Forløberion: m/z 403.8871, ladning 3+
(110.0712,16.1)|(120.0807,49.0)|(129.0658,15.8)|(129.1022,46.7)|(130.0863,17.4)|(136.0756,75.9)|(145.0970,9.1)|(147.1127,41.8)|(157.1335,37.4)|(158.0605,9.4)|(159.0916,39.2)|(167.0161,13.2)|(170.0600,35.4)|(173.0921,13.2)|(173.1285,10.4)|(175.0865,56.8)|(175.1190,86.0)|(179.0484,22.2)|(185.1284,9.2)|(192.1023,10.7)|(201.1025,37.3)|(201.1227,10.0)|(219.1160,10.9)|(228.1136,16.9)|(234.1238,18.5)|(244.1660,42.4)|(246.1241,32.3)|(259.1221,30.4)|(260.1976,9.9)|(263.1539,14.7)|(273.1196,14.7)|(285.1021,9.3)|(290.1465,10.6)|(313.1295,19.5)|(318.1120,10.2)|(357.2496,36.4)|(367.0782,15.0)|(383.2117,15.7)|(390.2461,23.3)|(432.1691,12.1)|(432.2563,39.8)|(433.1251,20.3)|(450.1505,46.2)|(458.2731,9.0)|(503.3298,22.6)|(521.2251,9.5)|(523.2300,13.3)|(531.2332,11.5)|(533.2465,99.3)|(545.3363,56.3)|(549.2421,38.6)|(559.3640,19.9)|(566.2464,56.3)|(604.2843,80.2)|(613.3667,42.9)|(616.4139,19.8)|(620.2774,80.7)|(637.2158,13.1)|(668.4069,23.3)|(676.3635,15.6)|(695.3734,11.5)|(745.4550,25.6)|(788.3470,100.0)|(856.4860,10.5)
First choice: YTAEELISKR
Reliability: 90%
Monoisotopic mass: 1208.6401 Da
Mass error: -0.5 ppm
Intensity explained: 14%
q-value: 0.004
Residues whose order the peaks leave open: Y1-E4, S8-K9
Peak assignments:
imm. Y 136.0756
y1 175.1190
y3 390.2461
y4 503.3298
y5 616.4139
y6 745.4550
y7-H2O 856.4860

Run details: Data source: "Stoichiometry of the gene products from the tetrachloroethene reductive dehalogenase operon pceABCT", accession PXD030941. Sonication lysis, ultracentrifugation into soluble and membrane fractions, RapiGest, reduction/alkylation, Trypsin/LysC digestion, C18 stage tip; nanoLC C18 150 min gradient on Orbitrap Exploris 480, DDA top10 HCD. Peptides were generated by digestion with trypsin. Recorded on Orbitrap Exploris 480.